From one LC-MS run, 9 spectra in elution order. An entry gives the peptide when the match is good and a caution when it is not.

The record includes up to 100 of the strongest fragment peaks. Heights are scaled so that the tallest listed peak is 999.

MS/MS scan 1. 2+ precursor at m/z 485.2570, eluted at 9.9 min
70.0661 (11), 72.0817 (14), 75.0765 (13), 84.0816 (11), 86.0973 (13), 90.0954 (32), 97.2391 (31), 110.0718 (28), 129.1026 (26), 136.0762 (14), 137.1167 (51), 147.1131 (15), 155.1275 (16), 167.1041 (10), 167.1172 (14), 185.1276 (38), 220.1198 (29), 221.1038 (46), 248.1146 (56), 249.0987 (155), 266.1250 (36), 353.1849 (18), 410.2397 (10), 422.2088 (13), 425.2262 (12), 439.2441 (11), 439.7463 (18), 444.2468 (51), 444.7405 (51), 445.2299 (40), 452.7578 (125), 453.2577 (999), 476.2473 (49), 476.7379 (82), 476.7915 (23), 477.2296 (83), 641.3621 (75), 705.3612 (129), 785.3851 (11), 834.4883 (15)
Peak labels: -
Leading candidate: unassigned

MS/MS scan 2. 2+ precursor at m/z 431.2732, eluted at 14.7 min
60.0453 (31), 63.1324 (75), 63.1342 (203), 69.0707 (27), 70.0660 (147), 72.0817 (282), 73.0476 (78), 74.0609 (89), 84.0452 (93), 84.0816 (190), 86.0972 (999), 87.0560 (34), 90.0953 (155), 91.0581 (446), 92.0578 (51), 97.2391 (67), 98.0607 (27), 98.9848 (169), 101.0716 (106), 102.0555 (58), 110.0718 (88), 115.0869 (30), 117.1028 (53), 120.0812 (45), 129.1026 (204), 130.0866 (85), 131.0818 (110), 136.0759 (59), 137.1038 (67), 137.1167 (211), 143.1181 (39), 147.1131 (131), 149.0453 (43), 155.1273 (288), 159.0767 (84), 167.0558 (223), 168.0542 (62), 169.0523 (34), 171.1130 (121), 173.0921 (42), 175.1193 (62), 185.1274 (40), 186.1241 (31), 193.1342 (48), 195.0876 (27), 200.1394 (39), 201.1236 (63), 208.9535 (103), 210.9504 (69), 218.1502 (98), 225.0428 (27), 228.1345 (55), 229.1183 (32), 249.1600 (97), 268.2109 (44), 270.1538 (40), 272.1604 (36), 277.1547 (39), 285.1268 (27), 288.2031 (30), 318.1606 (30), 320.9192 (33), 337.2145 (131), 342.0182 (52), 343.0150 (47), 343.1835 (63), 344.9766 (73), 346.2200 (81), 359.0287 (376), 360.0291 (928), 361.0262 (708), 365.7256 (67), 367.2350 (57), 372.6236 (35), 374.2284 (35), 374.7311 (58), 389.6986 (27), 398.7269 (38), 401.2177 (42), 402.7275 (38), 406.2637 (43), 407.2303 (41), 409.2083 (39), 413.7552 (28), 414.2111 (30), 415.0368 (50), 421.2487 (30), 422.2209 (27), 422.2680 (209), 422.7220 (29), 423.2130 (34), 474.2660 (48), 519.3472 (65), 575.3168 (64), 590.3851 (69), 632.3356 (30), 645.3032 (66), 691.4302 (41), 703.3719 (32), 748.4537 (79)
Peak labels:
y1 +K(+8.01) 155.1273
y2 +D 270.1538
y3 +K(+8.01) 406.2637
y4 +I 519.3472
y5 +A 590.3851
y6 +T 691.4302
y6++ 346.2200
y7 +G 748.4537
y7++ 374.7311
b2 +LG 171.1130
b3 +T 272.1604
y1-H2O 137.1167
y6-H2O++ 337.2145
y7-H2O++ 365.7256
a2 143.1181
parent-H2O++ 422.2680
immonium T 74.0609
immonium L/I 86.0972
Leading candidate: LGTAIK(+8.01)DK(+8.01), 0.90
Elemental formula: C25[13C]12H68N6[15N]4O12
Error: +1.9 ppm
Matched intensity: 26%
Residues the ladder does not order: none

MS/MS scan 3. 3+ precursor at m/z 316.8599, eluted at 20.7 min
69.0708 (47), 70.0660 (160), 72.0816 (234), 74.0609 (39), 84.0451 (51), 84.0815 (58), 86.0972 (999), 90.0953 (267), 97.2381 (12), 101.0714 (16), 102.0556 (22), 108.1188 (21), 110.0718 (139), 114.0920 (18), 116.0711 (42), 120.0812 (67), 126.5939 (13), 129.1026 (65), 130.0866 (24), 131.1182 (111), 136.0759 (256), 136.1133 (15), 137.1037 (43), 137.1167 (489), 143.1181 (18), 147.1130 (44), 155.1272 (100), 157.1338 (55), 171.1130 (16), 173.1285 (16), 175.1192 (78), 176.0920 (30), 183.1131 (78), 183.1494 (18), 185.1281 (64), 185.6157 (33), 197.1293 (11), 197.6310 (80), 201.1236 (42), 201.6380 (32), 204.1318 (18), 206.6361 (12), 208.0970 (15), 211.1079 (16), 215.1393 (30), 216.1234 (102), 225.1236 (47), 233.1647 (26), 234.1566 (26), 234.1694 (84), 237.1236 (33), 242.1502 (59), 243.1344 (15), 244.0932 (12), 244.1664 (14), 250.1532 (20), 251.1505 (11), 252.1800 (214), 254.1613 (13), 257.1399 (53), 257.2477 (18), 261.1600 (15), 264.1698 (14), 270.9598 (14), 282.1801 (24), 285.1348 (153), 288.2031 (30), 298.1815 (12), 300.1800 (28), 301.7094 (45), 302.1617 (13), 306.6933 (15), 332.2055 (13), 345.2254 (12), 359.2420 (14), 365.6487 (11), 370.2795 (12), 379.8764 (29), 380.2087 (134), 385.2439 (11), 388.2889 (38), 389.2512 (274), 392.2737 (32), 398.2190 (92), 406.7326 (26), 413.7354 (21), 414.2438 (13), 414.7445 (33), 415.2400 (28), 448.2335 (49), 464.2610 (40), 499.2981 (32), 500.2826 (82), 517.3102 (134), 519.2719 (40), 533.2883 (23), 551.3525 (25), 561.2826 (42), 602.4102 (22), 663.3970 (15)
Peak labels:
y1 +K(+8.01) 155.1272
y2 +P 252.1800
y2++ 126.5939
y3 +K(+8.01) 388.2889
y4 +Y 551.3525
b2 +HF 285.1348
b3 +L 398.2190
b4 +Y 561.2826
y1-H2O 137.1167
y2-H2O 234.1694
y3-H2O 370.2795
b3-H2O 380.2087
a2 257.1399
a4 533.2883
immonium P 70.0660
immonium L/I 86.0972
immonium H 110.0718
immonium F 120.0812
immonium Y 136.0759
Leading candidate: HFLYK(+8.01)PK(+8.01), 0.95
Elemental formula: C35[13C]12H69N7[15N]4O9
Error: +1.6 ppm
Matched intensity: 48%
Protein match: Vacuolar fusion protein MON1 homolog (Mon1, Q9VR38)
Residues the ladder does not order: H1-F2

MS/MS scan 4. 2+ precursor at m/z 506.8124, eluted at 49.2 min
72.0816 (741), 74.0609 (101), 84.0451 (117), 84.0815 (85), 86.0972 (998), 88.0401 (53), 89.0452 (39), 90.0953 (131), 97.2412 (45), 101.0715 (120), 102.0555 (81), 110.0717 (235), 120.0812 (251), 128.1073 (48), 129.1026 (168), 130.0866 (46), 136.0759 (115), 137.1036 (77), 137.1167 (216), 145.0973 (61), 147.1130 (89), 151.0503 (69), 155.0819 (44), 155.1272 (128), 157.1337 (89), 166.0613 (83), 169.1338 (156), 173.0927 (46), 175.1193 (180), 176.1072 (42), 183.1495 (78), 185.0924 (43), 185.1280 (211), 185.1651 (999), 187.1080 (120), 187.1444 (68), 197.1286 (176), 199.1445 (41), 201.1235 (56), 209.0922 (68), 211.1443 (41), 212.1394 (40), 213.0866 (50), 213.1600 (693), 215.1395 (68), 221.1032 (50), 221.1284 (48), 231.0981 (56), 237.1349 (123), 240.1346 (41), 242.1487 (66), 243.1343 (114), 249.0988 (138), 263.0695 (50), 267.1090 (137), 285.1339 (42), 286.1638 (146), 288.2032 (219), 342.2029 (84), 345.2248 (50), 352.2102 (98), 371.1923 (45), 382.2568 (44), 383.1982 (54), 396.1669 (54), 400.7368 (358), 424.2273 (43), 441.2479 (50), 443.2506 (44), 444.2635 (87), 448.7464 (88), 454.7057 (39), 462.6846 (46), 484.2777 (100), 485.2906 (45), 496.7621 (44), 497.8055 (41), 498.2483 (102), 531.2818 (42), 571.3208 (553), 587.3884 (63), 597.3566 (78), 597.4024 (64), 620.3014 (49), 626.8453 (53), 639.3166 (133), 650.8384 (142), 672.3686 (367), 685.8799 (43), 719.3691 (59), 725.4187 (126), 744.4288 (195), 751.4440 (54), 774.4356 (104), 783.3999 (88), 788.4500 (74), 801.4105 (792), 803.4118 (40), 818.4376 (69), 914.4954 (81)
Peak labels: -
Leading candidate: no confident match

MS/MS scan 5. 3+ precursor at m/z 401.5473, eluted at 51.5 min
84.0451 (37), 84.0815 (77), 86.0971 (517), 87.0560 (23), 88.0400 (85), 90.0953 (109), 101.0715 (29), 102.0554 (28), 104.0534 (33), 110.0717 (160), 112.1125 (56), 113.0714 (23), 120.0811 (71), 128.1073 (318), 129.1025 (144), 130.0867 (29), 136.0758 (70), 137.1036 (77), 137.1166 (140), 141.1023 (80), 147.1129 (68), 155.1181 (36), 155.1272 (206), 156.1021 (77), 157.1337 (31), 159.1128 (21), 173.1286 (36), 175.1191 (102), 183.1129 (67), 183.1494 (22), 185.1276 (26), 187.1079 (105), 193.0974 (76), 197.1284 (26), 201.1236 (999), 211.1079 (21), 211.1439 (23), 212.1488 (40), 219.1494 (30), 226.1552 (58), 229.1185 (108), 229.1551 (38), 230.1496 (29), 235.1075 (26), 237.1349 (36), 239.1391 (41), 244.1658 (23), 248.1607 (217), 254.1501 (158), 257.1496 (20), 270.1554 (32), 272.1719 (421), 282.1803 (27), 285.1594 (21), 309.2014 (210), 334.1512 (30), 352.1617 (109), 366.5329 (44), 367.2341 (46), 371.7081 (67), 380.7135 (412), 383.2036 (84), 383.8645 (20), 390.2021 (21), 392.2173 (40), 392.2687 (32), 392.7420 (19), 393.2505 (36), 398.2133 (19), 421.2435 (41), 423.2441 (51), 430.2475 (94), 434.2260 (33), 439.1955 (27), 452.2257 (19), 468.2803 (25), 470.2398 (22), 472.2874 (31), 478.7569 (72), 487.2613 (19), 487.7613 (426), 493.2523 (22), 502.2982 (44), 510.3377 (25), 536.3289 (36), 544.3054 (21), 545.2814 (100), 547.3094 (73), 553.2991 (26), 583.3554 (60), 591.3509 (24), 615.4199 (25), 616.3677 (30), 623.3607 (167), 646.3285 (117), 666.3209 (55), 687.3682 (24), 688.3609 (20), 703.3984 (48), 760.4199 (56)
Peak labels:
y1 +K(+8.01) 155.1272
y2 +G 212.1488
y3 +P 309.2014
y4 +N 423.2441
y5 +I 536.3289
y6 +S 623.3607
y7 +H 760.4199
y7++ 380.7135
y8++ +V 430.2475
y9++ +D 487.7613
y10++ +I 544.3054
b2 +DI 229.1185
y1-H2O 137.1166
y7-H2O++ 371.7081
y8-H2O++ 421.2435
y9-H2O++ 478.7569
b2-H2O 211.1079
a1 88.0400
a2 201.1236
int(VH) 237.1349
int(DVH) 352.1617
int(DVHS) 439.1955
int(HSIN) 452.2257
immonium L/I 86.0971
immonium N 87.0560
immonium H 110.0717
Leading candidate: DIDVHSINPGK(+8.01), 0.99
Elemental formula: C45[13C]6H83N13[15N]2O18
Error: +1.5 ppm
Matched intensity: 49%
Residues the ladder does not order: none

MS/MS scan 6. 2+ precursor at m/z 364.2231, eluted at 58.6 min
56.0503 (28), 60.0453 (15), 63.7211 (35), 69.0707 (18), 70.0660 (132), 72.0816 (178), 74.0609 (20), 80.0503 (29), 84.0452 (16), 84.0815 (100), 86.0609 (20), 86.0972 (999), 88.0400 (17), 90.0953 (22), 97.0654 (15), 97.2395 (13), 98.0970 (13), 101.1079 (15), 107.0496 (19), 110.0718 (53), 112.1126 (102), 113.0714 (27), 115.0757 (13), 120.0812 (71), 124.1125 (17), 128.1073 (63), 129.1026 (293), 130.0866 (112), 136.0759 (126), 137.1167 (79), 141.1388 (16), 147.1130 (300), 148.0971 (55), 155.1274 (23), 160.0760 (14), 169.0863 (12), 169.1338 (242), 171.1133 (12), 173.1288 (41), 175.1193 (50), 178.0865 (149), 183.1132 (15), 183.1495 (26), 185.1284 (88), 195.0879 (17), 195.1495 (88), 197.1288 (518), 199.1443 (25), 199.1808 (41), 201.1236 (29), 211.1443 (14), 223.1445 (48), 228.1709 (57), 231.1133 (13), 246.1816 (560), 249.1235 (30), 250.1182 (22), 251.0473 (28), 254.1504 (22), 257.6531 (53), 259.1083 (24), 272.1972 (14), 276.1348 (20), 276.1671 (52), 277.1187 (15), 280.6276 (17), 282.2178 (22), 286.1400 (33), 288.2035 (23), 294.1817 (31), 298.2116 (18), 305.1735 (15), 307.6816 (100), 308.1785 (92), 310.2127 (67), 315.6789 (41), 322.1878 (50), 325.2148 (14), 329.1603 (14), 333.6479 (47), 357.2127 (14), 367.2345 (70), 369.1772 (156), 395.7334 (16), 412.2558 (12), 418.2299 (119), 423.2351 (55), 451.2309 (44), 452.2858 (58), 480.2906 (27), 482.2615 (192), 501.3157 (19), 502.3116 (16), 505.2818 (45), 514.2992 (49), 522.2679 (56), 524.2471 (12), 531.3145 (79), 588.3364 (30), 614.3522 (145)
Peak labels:
y1 +K 147.1130
y2 +V 246.1816
y4 +GD 418.2299
y5 +L 531.3145
y6 +G 588.3364
b2 +(+26.02)-LG 197.1288
b3 +L 310.2127
b4 +G 367.2345
b5 +D 482.2615
y1-H2O 129.1026
y1-NH3 130.0866
y2-H2O 228.1709
a1 112.1126
a2 169.1338
a3 282.2178
int(GL) 171.1133
int(LGD) 286.1400
immonium V 72.0816
immonium K-NH3 84.0815
immonium L/I 86.0972
immonium D 88.0400
immonium K 101.1079
Leading candidate: (+26.02)-LGLGDVK, 0.85
Error: +5.6 ppm
Matched intensity: 57%
Protein match: Regulator of chromosome condensation (Rcc1, P25171)
Residues the ladder does not order: none

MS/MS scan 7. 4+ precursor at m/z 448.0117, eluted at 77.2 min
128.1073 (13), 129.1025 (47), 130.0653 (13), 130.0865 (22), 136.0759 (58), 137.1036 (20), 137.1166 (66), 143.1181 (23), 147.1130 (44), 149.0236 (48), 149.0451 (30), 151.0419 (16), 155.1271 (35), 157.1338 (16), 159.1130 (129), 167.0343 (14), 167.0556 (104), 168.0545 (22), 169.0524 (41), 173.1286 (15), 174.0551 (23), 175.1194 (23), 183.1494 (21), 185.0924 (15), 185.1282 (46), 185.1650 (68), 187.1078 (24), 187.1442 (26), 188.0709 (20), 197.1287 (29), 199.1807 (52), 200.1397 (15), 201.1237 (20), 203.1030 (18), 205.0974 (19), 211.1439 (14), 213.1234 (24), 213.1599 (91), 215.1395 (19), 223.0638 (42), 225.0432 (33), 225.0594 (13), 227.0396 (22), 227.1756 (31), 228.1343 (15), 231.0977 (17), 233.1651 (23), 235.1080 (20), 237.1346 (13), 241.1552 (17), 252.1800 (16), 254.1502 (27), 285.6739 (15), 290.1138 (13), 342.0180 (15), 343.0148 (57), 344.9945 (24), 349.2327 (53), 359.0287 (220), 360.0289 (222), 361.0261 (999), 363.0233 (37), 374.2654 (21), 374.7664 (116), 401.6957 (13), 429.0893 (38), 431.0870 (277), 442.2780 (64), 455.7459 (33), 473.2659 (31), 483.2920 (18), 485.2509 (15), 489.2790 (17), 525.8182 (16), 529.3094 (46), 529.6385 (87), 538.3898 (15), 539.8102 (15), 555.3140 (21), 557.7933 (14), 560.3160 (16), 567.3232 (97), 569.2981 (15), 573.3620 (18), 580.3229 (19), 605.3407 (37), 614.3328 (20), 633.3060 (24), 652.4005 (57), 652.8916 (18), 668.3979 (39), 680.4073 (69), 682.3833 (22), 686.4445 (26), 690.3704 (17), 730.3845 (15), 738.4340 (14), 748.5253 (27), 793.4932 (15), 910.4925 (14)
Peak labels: -
Leading candidate: no peptide assigned

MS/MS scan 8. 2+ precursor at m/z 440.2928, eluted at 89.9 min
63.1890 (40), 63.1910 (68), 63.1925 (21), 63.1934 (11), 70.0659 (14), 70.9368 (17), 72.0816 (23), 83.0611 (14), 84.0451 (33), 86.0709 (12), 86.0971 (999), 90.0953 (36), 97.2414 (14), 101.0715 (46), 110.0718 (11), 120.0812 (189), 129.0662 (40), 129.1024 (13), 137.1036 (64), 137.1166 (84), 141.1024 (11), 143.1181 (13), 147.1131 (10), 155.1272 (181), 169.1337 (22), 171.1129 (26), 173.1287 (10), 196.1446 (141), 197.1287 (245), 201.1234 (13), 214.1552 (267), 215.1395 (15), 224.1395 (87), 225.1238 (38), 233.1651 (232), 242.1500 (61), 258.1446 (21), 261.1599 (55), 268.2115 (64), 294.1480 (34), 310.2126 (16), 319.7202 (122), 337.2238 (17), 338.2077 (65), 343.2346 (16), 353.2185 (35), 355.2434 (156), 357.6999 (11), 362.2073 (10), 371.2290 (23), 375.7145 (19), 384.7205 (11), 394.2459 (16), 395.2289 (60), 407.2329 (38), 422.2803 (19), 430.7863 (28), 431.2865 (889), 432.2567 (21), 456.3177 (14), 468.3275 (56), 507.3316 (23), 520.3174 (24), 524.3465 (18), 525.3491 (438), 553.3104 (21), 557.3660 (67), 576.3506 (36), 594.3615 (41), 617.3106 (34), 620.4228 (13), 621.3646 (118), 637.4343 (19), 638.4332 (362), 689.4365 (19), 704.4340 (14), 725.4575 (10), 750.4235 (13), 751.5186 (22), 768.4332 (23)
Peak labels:
y1 +K(+8.01) 155.1272
y2 +L 268.2115
y3 +S 355.2434
y4 +L 468.3275
y6 +LG 638.4332
y6++ 319.7202
y7 +I 751.5186
b2 +QI 242.1500
b7 725.4575
y1-H2O 137.1166
y6-H2O 620.4228
b2-H2O 224.1395
b2-NH3 225.1238
b3-H2O 337.2238
b3-NH3 338.2077
b4-H2O 394.2459
b4-NH3 395.2289
b5-H2O 507.3316
b6-H2O 594.3615
a1 101.0715
a2 214.1552
parent-H2O++ 431.2865
int(LG-CO) 143.1181
int(LG) 171.1129
int(LS-CO) 173.1287
int(LS) 201.1234
int(GLS) 258.1446
int(LGLS) 371.2290
immonium Q-NH3 84.0451
immonium L/I 86.0971
Leading candidate: QILGLSLK(+8.01), 0.99
Elemental formula: C34[13C]6H74N8[15N]2O11
Error: +3.4 ppm
Matched intensity: 61%
Protein match: Probable methylcrotonoyl-CoA carboxylase beta chain, mitochondrial (Mccc2, Q9V9A7)
Residues the ladder does not order: L3-G4

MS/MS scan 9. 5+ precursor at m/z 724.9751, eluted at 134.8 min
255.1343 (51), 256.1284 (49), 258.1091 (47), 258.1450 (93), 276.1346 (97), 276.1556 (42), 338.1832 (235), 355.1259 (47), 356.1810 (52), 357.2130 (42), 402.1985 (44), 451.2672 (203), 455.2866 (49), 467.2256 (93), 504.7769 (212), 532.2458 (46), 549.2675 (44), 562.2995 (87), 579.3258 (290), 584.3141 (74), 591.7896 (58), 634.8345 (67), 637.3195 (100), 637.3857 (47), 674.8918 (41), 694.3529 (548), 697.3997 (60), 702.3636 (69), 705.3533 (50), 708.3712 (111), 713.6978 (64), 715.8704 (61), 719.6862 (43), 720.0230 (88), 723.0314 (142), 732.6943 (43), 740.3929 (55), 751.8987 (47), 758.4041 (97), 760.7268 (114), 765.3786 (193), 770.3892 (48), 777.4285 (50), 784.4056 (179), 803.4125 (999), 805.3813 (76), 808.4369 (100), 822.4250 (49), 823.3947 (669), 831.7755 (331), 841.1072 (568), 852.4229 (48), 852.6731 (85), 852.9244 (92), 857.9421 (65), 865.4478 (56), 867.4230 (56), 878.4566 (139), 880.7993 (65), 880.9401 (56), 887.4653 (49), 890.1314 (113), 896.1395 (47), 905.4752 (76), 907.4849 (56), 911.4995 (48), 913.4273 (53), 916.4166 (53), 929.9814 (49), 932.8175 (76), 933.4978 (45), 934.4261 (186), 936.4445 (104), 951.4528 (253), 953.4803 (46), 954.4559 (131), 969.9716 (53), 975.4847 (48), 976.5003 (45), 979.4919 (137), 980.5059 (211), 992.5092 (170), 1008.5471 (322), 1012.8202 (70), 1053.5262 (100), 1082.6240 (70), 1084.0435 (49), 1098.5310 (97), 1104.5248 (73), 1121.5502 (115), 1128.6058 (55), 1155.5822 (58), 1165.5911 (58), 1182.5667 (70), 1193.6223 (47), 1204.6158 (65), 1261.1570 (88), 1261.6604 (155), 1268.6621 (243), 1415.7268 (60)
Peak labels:
y2 +YR 338.1832
y3 +L 451.2672
y4 +Q 579.3258
y5 +D 694.3529
y6 +E 823.3947
y7 +Q 951.4528
y8 +F 1098.5310
y14++ 852.9244
y27+++ 1012.8202
b4 455.2866
b15++ 822.4250
b16++ +A 857.9421
b20++ 1084.0435
b20+++ 723.0314
b21+++ +L 760.7268
b22+++ +A 784.4056
b23++ +G 1204.6158
b23+++ 803.4125
b24++ +L 1261.1570
b24+++ 841.1072
b25+++ +F 890.1314
b26+++ +Q 932.8175
y4-NH3 562.2995
y6-H2O 805.3813
y7-NH3 934.4261
y7-H2O++ 467.2256
y17-H2O++ 979.4919
b17-H2O++ 905.4752
int(QE) 258.1091
int(EK) 258.1450
int(FQ) 276.1346
b24++ 13C 1261.6604
Leading candidate: VIIEKPFGRDDASSQALSDHLAGLFQEDQLYR as its M+2 isotope, 0.99
Elemental formula: C160H248N44O52
Matched intensity: 52%
Protein match: Glucose-6-phosphate 1-dehydrogenase (G6pd, P12646)
Residues the ladder does not order: V1-E4, P6-Q15, L17-S18, D19-H20, Y31-R32

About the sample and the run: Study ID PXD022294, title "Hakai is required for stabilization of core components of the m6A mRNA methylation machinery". The sample was taken from Drosophila melanogaster. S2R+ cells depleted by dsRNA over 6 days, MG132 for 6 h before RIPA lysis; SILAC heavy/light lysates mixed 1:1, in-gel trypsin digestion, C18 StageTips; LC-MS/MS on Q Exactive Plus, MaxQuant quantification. Sample conditions: strain: S2R+; material: cells; silac mix: Hakai knockdown (heavy) vs lacZ control knockdown (light), forward. Proteins were subjected to digestion with trypsin. The peptide ions were fragmented by HCD; the mass spectrometer was Q Exactive Plus.